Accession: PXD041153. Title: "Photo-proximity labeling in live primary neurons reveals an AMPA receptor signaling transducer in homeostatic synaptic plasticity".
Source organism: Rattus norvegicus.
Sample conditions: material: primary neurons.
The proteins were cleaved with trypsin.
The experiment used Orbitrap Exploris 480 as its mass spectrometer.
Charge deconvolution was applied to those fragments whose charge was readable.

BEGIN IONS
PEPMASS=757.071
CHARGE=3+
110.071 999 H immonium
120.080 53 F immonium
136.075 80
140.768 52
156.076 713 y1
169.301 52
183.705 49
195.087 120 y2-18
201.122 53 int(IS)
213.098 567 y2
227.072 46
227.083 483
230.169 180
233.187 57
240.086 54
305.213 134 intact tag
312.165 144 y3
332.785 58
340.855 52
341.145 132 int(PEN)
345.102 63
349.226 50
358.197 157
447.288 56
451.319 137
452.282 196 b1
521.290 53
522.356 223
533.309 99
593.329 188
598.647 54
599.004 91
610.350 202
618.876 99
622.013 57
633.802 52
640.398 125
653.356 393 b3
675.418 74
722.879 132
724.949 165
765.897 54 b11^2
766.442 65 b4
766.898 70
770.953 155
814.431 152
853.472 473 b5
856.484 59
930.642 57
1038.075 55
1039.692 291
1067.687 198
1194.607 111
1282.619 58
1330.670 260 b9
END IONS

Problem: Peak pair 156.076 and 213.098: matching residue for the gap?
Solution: A gap of 57.022 fits glycine (G), residue mass 57.021.

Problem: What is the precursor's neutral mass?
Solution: 2268.191 Da [(m/z − 1.00728) × 3].

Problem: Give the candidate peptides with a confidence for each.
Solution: (+304.21)-FSNISPENHISLTNVVGH
Match probability: 99%

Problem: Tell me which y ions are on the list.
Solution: y1, y2 and y3.